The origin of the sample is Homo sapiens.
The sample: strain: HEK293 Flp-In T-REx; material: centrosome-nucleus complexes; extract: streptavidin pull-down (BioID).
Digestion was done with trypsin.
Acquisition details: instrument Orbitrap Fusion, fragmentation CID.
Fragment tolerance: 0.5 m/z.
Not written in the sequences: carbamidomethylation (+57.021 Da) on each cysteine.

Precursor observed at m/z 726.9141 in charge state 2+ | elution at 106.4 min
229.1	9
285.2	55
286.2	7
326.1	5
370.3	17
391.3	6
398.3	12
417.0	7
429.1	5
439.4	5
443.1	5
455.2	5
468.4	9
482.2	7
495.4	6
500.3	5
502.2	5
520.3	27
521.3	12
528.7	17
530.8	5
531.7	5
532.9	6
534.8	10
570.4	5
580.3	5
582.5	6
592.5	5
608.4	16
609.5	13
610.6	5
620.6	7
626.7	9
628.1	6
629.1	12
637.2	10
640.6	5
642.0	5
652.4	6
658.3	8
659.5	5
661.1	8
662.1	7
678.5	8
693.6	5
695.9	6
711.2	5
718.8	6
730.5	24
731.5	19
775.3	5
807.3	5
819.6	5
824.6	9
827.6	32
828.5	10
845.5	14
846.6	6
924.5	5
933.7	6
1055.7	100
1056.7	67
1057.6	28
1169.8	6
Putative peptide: AVNIPLDPLPGHPL (confidence 0.99)
Modifications: none; Explained intensity: 50%; Bond coverage: 8 of 13; Termini: one end was not made by the enzyme; Residues whose order the peaks leave open: A1-V2, P8-L9, P10-H12, P13-L14
Peaks accounted for: 229.1 (y2) | 520.3 (y5) | 730.5 (y7) | 845.5 (y8) | 1055.7 (y10) | 642.0 (y12++) | 285.2 (b3) | 398.3 (b4) | 495.4 (b5) | 608.4 (b6) | 933.7 (b9) | 502.2 (y5-H2O) | 370.3 (a4) | 521.3 (y5 13C) | 846.6 (y8 13C) | 1056.7 (y10 13C)